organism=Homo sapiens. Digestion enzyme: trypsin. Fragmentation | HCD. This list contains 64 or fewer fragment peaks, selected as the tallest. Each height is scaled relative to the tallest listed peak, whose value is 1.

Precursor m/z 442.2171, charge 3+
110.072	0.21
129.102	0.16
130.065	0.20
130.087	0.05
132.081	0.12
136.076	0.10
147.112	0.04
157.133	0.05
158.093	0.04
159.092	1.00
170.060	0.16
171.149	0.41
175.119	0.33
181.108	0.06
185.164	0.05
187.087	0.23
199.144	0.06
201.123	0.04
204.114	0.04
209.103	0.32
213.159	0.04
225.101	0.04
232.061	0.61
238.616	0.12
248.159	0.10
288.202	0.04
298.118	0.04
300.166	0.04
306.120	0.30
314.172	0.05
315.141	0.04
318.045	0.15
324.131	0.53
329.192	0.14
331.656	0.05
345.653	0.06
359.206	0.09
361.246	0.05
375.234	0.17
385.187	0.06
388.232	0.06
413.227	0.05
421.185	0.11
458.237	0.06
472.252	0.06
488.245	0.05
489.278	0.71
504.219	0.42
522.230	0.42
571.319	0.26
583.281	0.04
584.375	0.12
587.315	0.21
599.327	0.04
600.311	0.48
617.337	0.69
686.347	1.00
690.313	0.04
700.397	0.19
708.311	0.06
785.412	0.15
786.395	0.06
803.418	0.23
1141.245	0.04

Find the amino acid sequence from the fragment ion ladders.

Taking the precursor at m/z 442.2171 with its charge of 3+, we get a neutral mass of 1323.629 Da.

y series, read from the C-terminus, beginning at water plus a proton (19.018):
y1 175.119: +156.101 = R
y2 288.202: +113.083 = L/I
y3 375.234: +87.032 = S
y4 489.278: +114.044 = N
y5 617.337: +128.059 = Q
y6 803.418: +186.081 = W
MH+ exceeds the last y ion by 521.22, corresponding to a stretch of undetermined residues

From a start of one proton (1.007), the b ions read from the N-terminal end:
b2 209.103: +208.096 = possibly A + H
b3 324.131: +115.028 = D
b4 421.185: +97.054 = P
b5 522.230: +101.045 = T
b6 708.311: +186.081 = W

Sequence with mass gaps: [208.096 Da]DPTWQNSLR. I and L are not distinguished.

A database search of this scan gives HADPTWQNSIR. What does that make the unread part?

HA weighs 208.096, for the gap of 208.096.
Whole peptide: calculated 1323.632 Da, measured 1323.629.

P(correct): 0.99
Peak annotations: 110.072 -> imm H, 158.093 -> y1-NH3, 159.092 -> imm W, 175.119 -> y1, 181.108 -> a2, 201.123 -> int SI, 209.103 -> b2, 288.202 -> y2, 300.166 -> y5-H2O 2+, 306.120 -> b3-H2O, 324.131 -> b3, 345.653 -> b6-H2O 2+, 375.234 -> y3, 385.187 -> int PTW, 421.185 -> b4, 472.252 -> y4-NH3, 489.278 -> y4, 504.219 -> b5-H2O, 522.230 -> b5, 599.327 -> y5-H2O, 600.311 -> y5-NH3, 617.337 -> y5, 708.311 -> b6, 785.412 -> y6-H2O, 786.395 -> y6-NH3, 803.418 -> y6